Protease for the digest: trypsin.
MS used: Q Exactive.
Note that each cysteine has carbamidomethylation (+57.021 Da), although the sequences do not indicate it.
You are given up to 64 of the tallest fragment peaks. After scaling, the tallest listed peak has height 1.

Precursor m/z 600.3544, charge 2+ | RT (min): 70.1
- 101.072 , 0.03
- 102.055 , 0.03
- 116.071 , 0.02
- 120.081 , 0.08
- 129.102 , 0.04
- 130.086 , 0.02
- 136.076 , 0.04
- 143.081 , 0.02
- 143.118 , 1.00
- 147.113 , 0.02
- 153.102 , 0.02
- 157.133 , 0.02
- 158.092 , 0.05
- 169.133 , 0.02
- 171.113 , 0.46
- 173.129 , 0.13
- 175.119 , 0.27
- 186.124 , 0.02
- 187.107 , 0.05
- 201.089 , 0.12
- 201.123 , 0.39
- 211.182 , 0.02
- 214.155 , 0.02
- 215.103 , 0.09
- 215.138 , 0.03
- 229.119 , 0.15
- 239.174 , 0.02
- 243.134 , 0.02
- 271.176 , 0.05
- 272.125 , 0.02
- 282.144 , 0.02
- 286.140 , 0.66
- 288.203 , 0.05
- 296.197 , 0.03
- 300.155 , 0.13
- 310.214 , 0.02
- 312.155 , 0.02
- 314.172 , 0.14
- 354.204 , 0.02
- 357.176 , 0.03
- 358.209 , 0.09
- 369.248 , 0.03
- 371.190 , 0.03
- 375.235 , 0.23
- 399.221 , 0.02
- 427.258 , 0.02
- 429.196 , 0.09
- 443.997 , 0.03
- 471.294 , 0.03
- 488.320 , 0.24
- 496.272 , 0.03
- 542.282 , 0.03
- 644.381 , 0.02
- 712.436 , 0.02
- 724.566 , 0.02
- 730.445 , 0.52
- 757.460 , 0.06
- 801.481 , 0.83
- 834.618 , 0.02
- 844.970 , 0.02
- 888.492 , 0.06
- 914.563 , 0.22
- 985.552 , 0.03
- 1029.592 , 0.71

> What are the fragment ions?
y1 175.119
y2 288.203
y3 375.235
y4 488.320
y6 730.445
y7 801.481
y8 914.563
y9 1029.592
b2 171.113
b3 286.140
b4 399.221
y1-NH3 158.092
y2-NH3 271.176
y3-NH3 358.209
y4-NH3 471.294
y6-H2O 712.436
b2-H2O 153.102
a2 143.118
int IS-CO 173.129
int VD-CO 187.107
int AE 201.089
int IS 201.123
int VD 215.103
int EL-CO 215.138
int DL 229.119
int EL 243.134
int DLA 300.155
int LAE 314.172
int DLAE 429.196
imm. E 102.055

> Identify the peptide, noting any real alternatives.
1. AVDLAELISIR [99%]

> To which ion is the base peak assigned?
Ion a2 is the peak at m/z 143.118: the first 2 residues (AV), charge 1+, minus CO.

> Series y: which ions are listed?
y1, y2, y3, y4, y6, y7, y8 and y9.